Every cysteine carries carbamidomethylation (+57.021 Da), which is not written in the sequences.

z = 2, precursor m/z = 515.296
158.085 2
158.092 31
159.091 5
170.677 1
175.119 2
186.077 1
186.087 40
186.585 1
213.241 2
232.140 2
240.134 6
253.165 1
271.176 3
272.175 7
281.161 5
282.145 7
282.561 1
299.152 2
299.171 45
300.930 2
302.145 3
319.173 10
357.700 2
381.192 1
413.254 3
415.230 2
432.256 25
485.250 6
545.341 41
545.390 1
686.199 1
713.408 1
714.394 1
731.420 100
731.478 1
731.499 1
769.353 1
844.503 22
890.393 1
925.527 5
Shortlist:
#1 NAIWIISGR [very strong, 99%]
Mods: none
Formula: C47H76N14O12
Monoisotopic mass: 1028.5767 Da
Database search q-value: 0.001
Measured neutral mass: 1028.577 Da
Peak identities:
175.119 y_1
232.140 y_2
319.173 y_3
432.256 y_4
545.341 y_5
731.420 y_6
844.503 y_7
186.087 b_2
299.171 b_3
485.250 b_4
302.145 y_3-NH3
415.230 y_4-NH3
713.408 y_6-H2O
714.394 y_6-NH3
357.700 y_6-NH3^2
281.161 b_3-H2O
282.145 b_3-NH3
158.092 a_2
271.176 a_3
413.254 internal IWI
159.091 immonium W

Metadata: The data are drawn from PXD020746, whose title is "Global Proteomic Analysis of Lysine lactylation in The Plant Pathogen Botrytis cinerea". Proteome-wide survey of lysine lactylation in the necrotrophic plant pathogen Botrytis cinerea. Mycelial proteins from a pooled set of cultures were digested, lactylated peptides were enriched with a pan anti-lactyllysine antibody and identified by LC-MS/MS; there is no comparison between conditions. Sample details: organism: Botrytis cinerea; strain: B05.10; material: mycelium; genotype: wild type; medium: YEPD; extract: anti-lactyllysine enriched tryptic peptides. The digest was prepared with trypsin. Acquired on Q Exactive HF with HCD.